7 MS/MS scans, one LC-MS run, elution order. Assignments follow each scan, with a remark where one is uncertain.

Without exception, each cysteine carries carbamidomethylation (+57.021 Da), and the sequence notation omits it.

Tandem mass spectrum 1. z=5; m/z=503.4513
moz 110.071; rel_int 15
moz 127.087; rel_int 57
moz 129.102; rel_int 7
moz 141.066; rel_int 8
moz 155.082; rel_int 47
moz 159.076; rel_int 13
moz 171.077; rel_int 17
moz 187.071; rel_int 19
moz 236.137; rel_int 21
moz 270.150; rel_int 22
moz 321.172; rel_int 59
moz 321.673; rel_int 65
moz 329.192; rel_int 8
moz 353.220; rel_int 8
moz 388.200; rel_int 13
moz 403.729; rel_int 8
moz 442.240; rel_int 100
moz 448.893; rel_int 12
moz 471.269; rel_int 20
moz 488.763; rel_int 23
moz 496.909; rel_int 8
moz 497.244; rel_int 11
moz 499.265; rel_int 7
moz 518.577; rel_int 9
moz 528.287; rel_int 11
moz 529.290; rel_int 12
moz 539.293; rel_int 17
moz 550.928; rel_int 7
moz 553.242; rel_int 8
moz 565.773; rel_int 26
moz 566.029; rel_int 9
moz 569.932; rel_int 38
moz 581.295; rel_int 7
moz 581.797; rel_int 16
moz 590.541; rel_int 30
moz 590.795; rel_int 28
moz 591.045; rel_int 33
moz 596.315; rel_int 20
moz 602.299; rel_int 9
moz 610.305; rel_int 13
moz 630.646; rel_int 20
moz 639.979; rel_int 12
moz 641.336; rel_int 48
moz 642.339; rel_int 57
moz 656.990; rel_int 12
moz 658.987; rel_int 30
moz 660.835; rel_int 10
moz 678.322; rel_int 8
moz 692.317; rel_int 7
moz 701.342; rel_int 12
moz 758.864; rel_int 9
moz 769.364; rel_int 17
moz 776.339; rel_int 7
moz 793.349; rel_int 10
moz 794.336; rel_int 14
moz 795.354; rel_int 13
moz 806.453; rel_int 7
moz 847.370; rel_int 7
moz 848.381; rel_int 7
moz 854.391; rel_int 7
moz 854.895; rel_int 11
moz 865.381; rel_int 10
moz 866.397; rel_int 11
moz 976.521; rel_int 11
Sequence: GPVGPHGPP[Oxidation]GKDGSSGHP[Oxidation]GPIGPP[Oxidation]GPR
Assignment confidence: moderate
Lower-ranked matches: nothing close
Marked peaks:
ion	m/z
y4	442.240
a2	127.087
b2	155.082
b19+++	569.932
b22+++	658.987
y10++	488.763
y5++	270.150
b3-H2O	236.137
y6	596.315
y5	539.293
b17++	769.364
internal-P[Oxidation]G	171.077
imm. H	110.071
y15++	701.342
y14+++	448.893
b21+++	639.979
y21+++	656.990
b19++ iso1	854.895
y10	976.521
b7	602.299
y16++	758.864
y3	329.192
y8++	403.729
b16-NH3++	692.317
y8	806.453
b18+++	550.928
b19++	854.391
b11++	499.265

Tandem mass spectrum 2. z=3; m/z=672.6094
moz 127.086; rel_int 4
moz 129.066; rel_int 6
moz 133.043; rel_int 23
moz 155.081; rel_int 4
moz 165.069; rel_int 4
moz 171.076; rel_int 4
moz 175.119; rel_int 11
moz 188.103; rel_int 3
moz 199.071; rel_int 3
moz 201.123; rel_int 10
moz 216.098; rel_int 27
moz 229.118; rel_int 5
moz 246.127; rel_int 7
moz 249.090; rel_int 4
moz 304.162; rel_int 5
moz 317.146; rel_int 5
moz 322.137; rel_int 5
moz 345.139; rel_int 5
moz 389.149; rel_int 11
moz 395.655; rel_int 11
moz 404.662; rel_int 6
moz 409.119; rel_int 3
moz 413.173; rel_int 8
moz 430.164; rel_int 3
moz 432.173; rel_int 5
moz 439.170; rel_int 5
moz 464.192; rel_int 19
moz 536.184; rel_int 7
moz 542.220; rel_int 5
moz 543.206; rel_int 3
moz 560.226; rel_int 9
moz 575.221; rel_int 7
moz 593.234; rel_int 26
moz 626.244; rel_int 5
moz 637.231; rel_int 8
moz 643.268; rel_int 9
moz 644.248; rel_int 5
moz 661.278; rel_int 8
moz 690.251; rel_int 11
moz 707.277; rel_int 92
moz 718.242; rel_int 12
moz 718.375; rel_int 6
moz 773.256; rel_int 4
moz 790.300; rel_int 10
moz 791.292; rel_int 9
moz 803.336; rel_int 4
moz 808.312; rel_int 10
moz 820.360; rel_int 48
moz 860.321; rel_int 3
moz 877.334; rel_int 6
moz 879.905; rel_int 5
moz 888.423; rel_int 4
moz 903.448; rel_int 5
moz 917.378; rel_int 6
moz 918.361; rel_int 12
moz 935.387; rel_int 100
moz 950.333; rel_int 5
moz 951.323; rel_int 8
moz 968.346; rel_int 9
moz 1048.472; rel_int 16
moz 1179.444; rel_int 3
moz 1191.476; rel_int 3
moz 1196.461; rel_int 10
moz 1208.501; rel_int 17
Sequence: TNTDQTM[Oxidation]CLDINECER
Assignment confidence: moderate
Lower-ranked matches: nothing close
Marked peaks:
ion	m/z
y7	935.387
y5	707.277
y6	820.360
b2	216.098
y4	593.234
imm. C(cam)	133.043
y3	464.192
y9	1208.501
y8	1048.472
y7-NH3	918.361
internal-CLD	389.149
y1	175.119
y5-NH3	690.251
internal-LD-CO	201.123
b10	1196.461
b7	808.312
b7-H2O	790.300
b6-H2O	643.268
b5	560.226
b8	968.346
b7-NH3	791.292
b6	661.278
b8-NH3	951.323
y4-H2O	575.221
internal-M[Oxidation]CLD	536.184
y7-H2O	917.378
b8-H2O	950.333
b5-H2O	542.220
b6-NH3	644.248
b3	317.146
b4	432.173
y2	304.162
internal-LD	229.118
y5-H2O++	345.139
y6-NH3	803.336
internal-TM[Oxidation]	249.090
b2-NH3	199.071
a2	188.103
b5-NH3	543.206
internal-TM[Oxidation]C	409.119
y9-NH3	1191.476

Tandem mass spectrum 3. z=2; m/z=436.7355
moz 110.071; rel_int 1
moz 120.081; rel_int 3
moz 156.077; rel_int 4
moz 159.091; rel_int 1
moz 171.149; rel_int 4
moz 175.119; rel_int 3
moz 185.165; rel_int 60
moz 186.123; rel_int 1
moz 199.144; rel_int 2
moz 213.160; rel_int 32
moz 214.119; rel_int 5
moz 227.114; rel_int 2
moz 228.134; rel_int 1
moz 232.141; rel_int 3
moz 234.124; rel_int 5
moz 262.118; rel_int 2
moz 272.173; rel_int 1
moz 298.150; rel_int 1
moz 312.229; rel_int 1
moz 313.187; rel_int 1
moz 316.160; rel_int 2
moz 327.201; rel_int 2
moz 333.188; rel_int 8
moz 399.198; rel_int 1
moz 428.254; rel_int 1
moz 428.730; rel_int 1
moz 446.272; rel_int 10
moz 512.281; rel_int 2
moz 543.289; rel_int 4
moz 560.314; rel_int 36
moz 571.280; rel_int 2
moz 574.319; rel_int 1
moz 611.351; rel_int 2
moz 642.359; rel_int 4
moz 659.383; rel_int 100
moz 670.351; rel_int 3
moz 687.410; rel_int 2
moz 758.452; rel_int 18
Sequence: NFVLTAAH
Assignment confidence: strong
Lower-ranked matches: nothing close
Chemical formula: C40H61N11O11
Marked peaks:
ion	m/z
a3	333.188
a2	234.124
y1	156.077
imm. F	120.081
y5	512.281
b2	262.118
y2	227.114
y6	611.351
y4	399.198
y3	298.150
imm. H	110.071

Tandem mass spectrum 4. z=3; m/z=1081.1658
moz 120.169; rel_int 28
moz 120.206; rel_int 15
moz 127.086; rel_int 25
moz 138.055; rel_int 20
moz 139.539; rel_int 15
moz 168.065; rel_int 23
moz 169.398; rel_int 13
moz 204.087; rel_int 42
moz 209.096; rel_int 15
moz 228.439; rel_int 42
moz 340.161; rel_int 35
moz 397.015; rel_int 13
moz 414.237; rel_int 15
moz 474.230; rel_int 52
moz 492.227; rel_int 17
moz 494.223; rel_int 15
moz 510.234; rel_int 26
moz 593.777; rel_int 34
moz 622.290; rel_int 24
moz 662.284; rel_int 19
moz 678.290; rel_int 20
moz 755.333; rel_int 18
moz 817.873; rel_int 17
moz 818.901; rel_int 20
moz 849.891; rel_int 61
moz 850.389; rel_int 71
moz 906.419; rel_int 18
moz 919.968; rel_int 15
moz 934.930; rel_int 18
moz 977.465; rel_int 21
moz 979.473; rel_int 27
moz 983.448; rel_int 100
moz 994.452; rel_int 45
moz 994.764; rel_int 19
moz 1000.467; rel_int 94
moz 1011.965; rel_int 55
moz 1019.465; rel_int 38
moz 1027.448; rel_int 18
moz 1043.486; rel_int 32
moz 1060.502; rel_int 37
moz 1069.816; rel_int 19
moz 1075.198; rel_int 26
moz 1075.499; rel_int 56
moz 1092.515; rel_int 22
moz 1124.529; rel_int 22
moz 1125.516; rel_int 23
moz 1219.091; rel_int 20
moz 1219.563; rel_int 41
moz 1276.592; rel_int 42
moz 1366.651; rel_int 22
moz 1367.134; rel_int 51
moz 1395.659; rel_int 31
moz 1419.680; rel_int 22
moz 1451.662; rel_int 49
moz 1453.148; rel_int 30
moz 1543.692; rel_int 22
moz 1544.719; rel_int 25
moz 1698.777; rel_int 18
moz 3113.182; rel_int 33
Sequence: GGAGPP[Oxidation]GP[Oxidation]EGGKGPAGPP[Oxidation]GP[Oxidation]PGTSGPP[Oxidation]GLQGM[Oxidation]P[Oxidation]GER
Assignment confidence: very weak
Lower-ranked matches: GGAGPP[Oxidation]GP[Oxidation]EGGKGPAGPP[Oxidation]GPP[Oxidation]GTSGP[Oxidation]PGLQGM[Oxidation]P[Oxidation]GER, very weak
The site of the modification is ambiguous.
Marked peaks (best match):
ion	m/z
y20++	983.448
y17++ iso1	850.389
y17++	849.891
parent-NH3+++	1075.499
y21++	1011.965
y4	474.230
y31++	1451.662
b12	994.452
b16	1276.592
b15	1219.563
b25-H2O++	1019.465
b5	340.161
y11++	593.777
b7	510.234
y12++	622.290
y29++	1366.651
y24-CH4SO++	1092.515
b19	1543.692
y24++	1124.529
y6	678.290
y19++	934.930
y17	1698.777
b7-H2O	492.227

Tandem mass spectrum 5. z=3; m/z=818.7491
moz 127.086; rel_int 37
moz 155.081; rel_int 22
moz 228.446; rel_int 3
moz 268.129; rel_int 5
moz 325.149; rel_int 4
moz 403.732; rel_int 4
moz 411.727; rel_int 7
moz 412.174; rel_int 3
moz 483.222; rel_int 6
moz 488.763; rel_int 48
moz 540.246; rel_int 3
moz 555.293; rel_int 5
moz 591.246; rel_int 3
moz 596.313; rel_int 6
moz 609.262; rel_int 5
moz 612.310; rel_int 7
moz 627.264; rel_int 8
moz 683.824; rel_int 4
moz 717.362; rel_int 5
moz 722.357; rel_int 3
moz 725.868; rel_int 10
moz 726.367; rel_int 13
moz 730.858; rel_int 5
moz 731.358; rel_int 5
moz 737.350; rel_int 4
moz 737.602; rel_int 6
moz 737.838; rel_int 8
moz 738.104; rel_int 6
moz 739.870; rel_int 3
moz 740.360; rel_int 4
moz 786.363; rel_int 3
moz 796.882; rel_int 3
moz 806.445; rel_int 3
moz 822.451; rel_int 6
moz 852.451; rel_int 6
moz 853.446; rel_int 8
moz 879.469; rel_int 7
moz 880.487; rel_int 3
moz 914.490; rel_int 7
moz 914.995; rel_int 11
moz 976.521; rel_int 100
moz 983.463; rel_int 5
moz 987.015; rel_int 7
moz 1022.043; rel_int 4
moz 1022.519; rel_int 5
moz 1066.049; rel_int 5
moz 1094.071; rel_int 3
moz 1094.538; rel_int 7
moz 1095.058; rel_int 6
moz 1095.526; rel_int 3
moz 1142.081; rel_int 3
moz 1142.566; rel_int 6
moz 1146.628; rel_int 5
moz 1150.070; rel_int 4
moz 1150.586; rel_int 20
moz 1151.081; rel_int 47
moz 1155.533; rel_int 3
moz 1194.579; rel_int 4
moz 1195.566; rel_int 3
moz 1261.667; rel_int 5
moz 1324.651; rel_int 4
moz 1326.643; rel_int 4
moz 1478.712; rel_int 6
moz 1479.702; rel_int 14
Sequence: GPP[Oxidation]GSAGSPGKDGLNGLPGPIGP[Oxidation]P[Oxidation]GPR
Assignment confidence: very weak
Lower-ranked matches: GPP[Oxidation]GSAGSPGKDGLNGLPGPIGPP[Oxidation]GP[Oxidation]R, very weak
The site of the modification is ambiguous.
Marked peaks (best match):
ion	m/z
y10	976.521
y10++	488.763
y25++ iso1	1151.081
a2	127.086
b2	155.081
y25++	1150.586
y19++ iso1	914.995
b8	627.264
y19++	914.490
y6	612.310
y9	879.469
y8++	411.727
b17	1478.712
b6	483.222
y8	822.451
b3	268.129
b8-H2O	609.262
y12	1146.628
b17-NH3++	731.358
y5	555.293
b17-H2O++	730.858
b4	325.149
b14	1194.579
y22++	1022.043
y25-NH3++	1142.081
b7	540.246
b17++	739.870
y24++	1094.071
b5	412.174

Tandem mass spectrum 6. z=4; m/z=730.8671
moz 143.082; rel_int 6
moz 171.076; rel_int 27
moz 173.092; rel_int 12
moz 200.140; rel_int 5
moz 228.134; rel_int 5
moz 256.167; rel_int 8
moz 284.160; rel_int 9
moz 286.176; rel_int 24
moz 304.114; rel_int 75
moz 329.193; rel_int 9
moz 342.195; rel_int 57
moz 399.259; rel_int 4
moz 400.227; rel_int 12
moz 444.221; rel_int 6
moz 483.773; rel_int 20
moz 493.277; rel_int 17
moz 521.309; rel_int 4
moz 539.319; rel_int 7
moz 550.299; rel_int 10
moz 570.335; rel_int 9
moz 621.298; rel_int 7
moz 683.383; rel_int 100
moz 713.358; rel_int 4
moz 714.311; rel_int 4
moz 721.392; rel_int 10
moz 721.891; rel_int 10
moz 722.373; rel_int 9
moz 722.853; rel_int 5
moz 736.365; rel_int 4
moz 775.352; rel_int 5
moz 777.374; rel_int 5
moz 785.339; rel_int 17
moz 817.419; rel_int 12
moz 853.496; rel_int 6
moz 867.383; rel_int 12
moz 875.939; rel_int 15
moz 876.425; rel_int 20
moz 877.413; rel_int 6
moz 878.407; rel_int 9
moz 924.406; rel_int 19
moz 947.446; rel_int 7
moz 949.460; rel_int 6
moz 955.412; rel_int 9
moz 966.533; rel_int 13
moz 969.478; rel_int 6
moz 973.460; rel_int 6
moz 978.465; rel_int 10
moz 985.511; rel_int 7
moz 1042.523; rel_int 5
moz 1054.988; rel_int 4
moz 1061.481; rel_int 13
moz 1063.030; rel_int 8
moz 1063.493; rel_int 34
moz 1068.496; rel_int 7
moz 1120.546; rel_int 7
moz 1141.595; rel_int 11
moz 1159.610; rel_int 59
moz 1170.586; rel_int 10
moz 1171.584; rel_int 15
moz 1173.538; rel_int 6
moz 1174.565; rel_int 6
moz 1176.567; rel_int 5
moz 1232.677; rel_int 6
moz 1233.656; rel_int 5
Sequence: GPAGPIGPP[Oxidation]GPAGQP[Oxidation]GDKGEGGAP[Oxidation]GLP[Oxidation]GIAGPR
Assignment confidence: very weak
Lower-ranked matches: nothing close
Marked peaks:
ion	m/z
y7	683.383
y7++	342.195
b20-H2O++	876.425
y10++	483.773
b6	493.277
y19++	875.939
y10	966.533
y4	400.227
b10	817.419
b14	1170.586
b7	550.299
y6	570.335
y3	329.193
internal-P[Oxidation]GL	284.160
b12	985.511
y9	853.496
b13	1042.523

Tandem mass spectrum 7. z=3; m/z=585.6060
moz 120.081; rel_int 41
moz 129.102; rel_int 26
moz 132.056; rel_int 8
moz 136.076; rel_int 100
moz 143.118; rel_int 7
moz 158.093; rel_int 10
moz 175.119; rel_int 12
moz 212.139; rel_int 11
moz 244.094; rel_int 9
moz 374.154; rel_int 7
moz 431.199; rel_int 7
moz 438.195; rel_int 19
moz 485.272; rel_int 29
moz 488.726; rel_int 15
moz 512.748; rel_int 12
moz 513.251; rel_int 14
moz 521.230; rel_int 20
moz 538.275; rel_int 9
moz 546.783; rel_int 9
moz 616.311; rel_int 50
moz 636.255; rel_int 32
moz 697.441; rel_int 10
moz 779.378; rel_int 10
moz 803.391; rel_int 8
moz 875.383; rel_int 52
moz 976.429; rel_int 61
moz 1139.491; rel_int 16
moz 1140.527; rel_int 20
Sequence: KGADIMYTGT[Dehydrated]VDCWR
Assignment confidence: strong
Lower-ranked matches: nothing close
Chemical formula: C76H115N21O23S2; Taxon: Rattus norvegicus
Marked peaks:
ion	m/z
imm. Y	136.076
y8	976.429
y7	875.383
b6	616.311
b3-H2O++	120.081
y4	636.255
b5	485.272
y3	521.230
y7++	438.195
y9	1139.491
y1	175.119
b7	779.378
y1-NH3	158.093
internal-GAD	244.094
internal-ADIM	431.199

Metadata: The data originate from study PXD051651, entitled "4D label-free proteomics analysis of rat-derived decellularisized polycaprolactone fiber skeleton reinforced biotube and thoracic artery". The sample under study is from Rattus norvegicus. Experimental condition: material: decellularized polycaprolactone fiber reinforced biotube. Peptides were produced with trypsin as the protease. Precursors were fragmented using HCD; instrument: Orbitrap Fusion.